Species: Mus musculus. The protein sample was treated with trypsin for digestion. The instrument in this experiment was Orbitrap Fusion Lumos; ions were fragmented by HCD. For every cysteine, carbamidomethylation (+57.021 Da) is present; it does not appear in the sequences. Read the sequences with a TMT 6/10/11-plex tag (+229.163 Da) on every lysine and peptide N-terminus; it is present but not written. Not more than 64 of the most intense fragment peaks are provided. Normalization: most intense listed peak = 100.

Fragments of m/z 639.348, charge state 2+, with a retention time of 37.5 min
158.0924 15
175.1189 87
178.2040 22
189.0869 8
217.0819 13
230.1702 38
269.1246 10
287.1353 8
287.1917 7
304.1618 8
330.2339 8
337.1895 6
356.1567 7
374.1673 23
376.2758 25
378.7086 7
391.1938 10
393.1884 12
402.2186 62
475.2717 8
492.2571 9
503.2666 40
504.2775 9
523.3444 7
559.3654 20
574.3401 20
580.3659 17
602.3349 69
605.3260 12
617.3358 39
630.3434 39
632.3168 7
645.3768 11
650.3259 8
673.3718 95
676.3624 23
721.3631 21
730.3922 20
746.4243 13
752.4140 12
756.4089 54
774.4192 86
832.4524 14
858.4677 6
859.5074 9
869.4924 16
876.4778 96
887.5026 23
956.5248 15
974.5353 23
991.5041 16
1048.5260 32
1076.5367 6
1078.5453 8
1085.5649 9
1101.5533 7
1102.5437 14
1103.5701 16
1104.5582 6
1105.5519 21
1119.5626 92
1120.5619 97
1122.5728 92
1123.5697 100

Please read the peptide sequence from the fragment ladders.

Precursor m/z 639.348, charge 2+, neutral mass 1276.681 Da.

y-ion ladder, read starting at the C-terminus, from H2O plus a proton (19.018):
y1 175.1189: +156.1011 = R
y2 304.1618: +129.0429 = E
y3 391.1938: +87.0320 = S
y4 504.2775: +113.0837 = L/I
y5 605.3260: +101.0485 = T
y6 676.3624: +71.0364 = A
y8 876.4778: +200.1154 = a gap consistent with L/I + S, or T + V
y9 991.5041: +115.0263 = D
Last y ion to MH+: 286.18 = G with the terminal +229.16

b series, N-terminal end first, starting from the mass of a proton (1.007):
b1 287.1917: +286.1844 = G with the terminal +229.16
b2 402.2186: +115.0269 = D
b3 503.2666: +101.0480 = T
b4 602.3349: +99.0683 = V
b5 673.3718: +71.0369 = A
b6 774.4192: +101.0474 = T
b7 887.5026: +113.0834 = L/I
b8 974.5353: +87.0327 = S
b9 1103.5701: +129.0348 = E
The last b ion falls 156.11 short of MH+ minus water, which corresponds to R

The matching sequence is GDTVATLSER, which has a calculated mass of 1276.683 Da. The mass differences alone cannot distinguish L from I.

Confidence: very high
Fragment assignments:
* 158.0924 = y1-NH3
* 175.1189 = y1
* 189.0869 = internal DT-CO
* 217.0819 = internal DT
* 230.1702 = intact tag
* 287.1353 = y2-NH3
* 287.1917 = b1
* 304.1618 = y2
* 374.1673 = y3-NH3
* 391.1938 = y3
* 402.2186 = b2
* 475.2717 = a3
* 503.2666 = b3
* 504.2775 = y4
* 574.3401 = a4
* 602.3349 = b4
* 605.3260 = y5
* 630.3434 = prec-H2O²⁺
* 645.3768 = a5
* 673.3718 = b5
* 676.3624 = y6
* 746.4243 = a6
* 756.4089 = b6-H2O
* 774.4192 = b6
* 858.4677 = y8-H2O
* 859.5074 = a7
* 869.4924 = b7-H2O
* 876.4778 = y8
* 887.5026 = b7
* 956.5248 = b8-H2O
* 974.5353 = b8
* 991.5041 = y9
* 1085.5649 = b9-H2O
* 1103.5701 = b9